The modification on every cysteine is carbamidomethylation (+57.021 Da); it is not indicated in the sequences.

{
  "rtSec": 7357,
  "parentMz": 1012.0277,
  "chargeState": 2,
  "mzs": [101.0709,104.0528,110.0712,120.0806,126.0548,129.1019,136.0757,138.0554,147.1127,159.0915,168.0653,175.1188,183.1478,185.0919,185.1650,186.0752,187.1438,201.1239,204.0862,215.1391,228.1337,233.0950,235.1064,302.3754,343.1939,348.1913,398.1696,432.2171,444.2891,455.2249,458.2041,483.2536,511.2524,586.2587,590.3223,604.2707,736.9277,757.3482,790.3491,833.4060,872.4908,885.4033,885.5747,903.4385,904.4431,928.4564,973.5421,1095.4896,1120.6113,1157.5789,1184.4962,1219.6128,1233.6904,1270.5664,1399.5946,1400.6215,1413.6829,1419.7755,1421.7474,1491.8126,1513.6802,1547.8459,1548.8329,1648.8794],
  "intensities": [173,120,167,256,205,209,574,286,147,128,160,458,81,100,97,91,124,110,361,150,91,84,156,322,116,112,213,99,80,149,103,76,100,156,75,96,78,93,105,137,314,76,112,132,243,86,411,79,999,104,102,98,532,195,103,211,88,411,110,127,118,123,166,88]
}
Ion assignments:
mz,ion
175.1188,y1
444.2891,y4
872.4908,y9
973.5421,y10
1120.6113,y11
1233.6904,y12
1419.7755,y13
1547.8459,y15
1648.8794,y16
604.2707,b7
790.3491,b8
903.4385,b9
458.2041,b5-H2O
586.2587,b7-H2O
233.0950,internal-MT
104.0528,M immonium
120.0806,F immonium
159.0915,W immonium
1548.8329,y15 13C
Best candidate: AAMTTGAWIFTGGVNTGVIR (highly likely)
Modified residues: none
Molecular formula: C90H143N25O26S
Calculated monoisotopic mass: 2022.0357 Da
Explained intensity: 42%
Bonds covered: 9 of 19
Observed mass: 2022.041 Da

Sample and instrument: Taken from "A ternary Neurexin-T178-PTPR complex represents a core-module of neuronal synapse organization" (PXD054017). Species in the dataset: Mus musculus and Rattus norvegicus. Digestion: trypsin. Fragmentation technique: HCD.